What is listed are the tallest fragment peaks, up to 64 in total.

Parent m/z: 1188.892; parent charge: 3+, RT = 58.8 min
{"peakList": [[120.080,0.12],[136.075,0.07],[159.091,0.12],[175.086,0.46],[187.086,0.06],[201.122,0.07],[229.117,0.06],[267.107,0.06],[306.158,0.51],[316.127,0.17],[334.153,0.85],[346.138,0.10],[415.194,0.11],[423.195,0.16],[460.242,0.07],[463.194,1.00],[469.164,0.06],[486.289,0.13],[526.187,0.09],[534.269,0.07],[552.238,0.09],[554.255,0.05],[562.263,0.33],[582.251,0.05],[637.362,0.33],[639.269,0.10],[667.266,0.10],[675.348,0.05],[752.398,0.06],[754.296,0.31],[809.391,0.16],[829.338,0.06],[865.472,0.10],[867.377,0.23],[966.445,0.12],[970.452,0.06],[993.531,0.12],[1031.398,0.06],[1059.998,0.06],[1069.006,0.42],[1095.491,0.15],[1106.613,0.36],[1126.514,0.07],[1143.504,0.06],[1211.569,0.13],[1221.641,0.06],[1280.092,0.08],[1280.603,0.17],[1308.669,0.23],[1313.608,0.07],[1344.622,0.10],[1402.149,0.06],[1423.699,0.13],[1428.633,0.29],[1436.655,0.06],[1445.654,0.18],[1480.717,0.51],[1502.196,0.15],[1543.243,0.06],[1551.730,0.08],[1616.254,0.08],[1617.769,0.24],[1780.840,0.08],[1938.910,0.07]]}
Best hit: FWEVISDEHGIDPTGTYHGDSDLQLDRISVY (confidence 0.99)
Modifications: none
Chemical formula: C159H230N40O54
Explained intensity: 77%
Bond coverage: 20 of 30
Precursor neutral mass: 3563.654 Da
Fragment ions: {"Imm-F": 120.080, "Imm-Y": 136.075, "Imm-W": 159.091, "int(IS)": 201.122, "int(EV)": 229.117, "int(EH)": 267.107, "a2": 306.158, "int(WE)": 316.127, "b2": 334.153, "int(WEV)": 415.194, "int(HGID)": 423.195, "b3": 463.194, "int(SDEH)": 469.164, "a4": 534.269, "b4": 562.263, "y5": 637.362, "b5": 675.348, "y14²⁺": 809.391, "y7": 865.472, "y8": 993.531, "y19-H2O²⁺": 1059.998, "y19²⁺": 1069.006, "y9": 1106.613, "y20²⁺": 1126.514, "b9": 1143.504, "y22²⁺": 1211.569, "y10": 1221.641, "y23²⁺": 1280.092, "y23²⁺+i": 1280.603, "y11": 1308.669, "b11": 1313.608, "y24²⁺": 1344.622, "y12": 1423.699, "b12": 1428.633, "y26-H2O²⁺": 1436.655, "y26²⁺": 1445.654, "y13": 1480.717, "y27²⁺": 1502.196, "y28²⁺": 1551.730, "y29²⁺": 1616.254, "y14": 1617.769, "y15": 1780.840, "y17": 1938.910}

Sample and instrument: The sample is from Homo sapiens. Experimental condition: clinical group: histologically normal; time: fetal; material: heart; extract: basic reversed-phase peptide fractionation; method: basic reversed-phase fractionation, LTQ Orbitrap Elite; fraction: 12. Ions fragmented via HCD.